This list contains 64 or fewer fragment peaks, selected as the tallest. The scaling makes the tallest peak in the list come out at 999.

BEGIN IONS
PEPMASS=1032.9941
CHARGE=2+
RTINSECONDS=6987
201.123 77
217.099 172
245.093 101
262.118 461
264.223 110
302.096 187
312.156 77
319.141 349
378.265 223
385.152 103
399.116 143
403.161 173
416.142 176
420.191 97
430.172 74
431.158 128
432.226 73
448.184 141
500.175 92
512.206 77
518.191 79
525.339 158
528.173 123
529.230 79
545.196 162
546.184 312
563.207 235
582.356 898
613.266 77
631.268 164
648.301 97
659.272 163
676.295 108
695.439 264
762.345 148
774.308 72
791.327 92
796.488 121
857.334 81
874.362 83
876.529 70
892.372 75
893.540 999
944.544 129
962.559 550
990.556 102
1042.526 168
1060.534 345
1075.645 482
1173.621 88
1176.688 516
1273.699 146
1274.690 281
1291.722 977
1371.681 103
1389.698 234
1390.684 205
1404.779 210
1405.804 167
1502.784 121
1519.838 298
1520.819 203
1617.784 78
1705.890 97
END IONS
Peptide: FNGEDIDTIS(ph)PTLGFNIK(+4)
Certainty: confident
Alternatives: none in contention
Theoretical neutral mass: 2063.9755 Da
Precursor mass error: -0.9 ppm
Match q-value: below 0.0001
From protein: ADP-ribosylation factor-like protein 2 (ARL2, P36404)
Location: 36-53
Protein's organism: Homo sapiens
Precursor neutral mass: 2063.974 Da
Stretches of unproven order: F1-N2, I17-K18
Fragment assignments: y2 +IK(+4) (264.223), y3 +N (378.265), y4 +F (525.339), y5 +G (582.356), y6 +L (695.439), y7 +T (796.488), y8 +P (893.540), y9 +S(ph) (1060.534), y10 +I (1173.621), y12 +DT (1389.698), y13 +I (1502.784), b2 +FN (262.118), b3 +G (319.141), b4 +E (448.184), b5 +D (563.207), b6 +I (676.295), b7 +D (791.327), b8 +T (892.372), y9-H3PO4 (962.559), y9-H2O (1042.526), y10-H3PO4 (1075.645), y11-H3PO4 (1176.688), y12-H3PO4 (1291.722), y12-H2O (1371.681), y14-H3PO4 (1519.838), y16-H3PO4 (1705.890), b2-NH3 (245.093), b4-H2O (430.172), b4-NH3 (431.158), b5-H2O (545.196), b5-NH3 (546.184), b6-NH3 (659.272), b8-H2O (874.362), a4 (420.191), a6 (648.301), int. GED (302.096), int. NGED (416.142), int. LGFN (432.226)

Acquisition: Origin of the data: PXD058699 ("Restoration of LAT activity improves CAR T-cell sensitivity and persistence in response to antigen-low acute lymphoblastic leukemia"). The biological source of the sample is Homo sapiens. Conditions of this sample: strain: Jurkat (CD22BBz CAR clone) co-incubated with NALM6; material: cells; time: 15 min co-incubation; extract: phosphopeptides (TiO2 and Fe-NTA enrichment); fraction: high pH fraction 5. The proteins were cleaved with trypsin. Fragmentation was carried out by HCD, with Q Exactive HF-X as the instrument.